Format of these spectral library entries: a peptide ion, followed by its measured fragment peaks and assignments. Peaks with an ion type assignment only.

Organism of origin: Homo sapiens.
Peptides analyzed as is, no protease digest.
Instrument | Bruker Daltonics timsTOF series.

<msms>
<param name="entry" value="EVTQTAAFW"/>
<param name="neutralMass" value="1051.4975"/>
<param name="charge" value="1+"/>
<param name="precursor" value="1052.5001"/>
<mz_values>701.341 612.290 683.331 848.406 630.303 541.256 559.265 830.394 684.315 458.218 440.213</mz_values>
<intensity_values>9999 7441 7206 5659 5322 4467 3733 3083 1889 1817 1171</intensity_values>
<assignment>"b7" "b6-H2O" "b7-H2O" "b8" "b6" "b5-H2O" "b5" "b8-H2O" "b7-NH3" "b4" "b4-H2O"</assignment>
</msms>
Match confidence: very high